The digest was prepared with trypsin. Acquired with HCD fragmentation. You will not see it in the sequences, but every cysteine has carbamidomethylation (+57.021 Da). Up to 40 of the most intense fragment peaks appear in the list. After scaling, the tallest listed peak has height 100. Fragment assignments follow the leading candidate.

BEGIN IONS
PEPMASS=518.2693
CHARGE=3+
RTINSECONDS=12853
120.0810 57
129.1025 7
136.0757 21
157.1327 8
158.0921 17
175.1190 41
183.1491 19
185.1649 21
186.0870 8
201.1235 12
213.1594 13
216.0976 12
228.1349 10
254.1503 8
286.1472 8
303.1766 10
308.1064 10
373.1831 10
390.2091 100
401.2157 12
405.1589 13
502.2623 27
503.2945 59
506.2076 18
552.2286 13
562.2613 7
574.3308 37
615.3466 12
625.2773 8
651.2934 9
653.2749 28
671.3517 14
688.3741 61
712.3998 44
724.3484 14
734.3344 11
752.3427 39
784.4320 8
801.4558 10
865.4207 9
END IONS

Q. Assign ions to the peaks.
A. 120.0810 = imm F, 158.0921 = y1-NH3, 175.1190 = y1, 185.1649 = VI-CO internal, 186.0870 = NA internal, 201.1235 = LS internal, 213.1594 = VI internal, 216.0976 = SQ internal, 228.1349 = IN internal, 286.1472 = y2-NH3, 303.1766 = y2, 308.1064 = FC internal, 373.1831 = y3-NH3, 390.2091 = y3, 405.1589 = PFC internal, 503.2945 = y4, 506.2076 = b4, 552.2286 = PFCF internal, 574.3308 = y5, 625.2773 = a5, 651.2934 = PFCFV internal, 653.2749 = b5, 671.3517 = y6-NH3, 688.3741 = y6, 724.3484 = a6, 734.3344 = b6-H2O, 752.3427 = b6, 784.4320 = y7-NH3, 801.4558 = y7, 865.4207 = b7

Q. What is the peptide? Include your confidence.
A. TPFCFVINALSQR
How sure: almost certain

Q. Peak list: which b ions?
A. b4, b5, b6 and b7.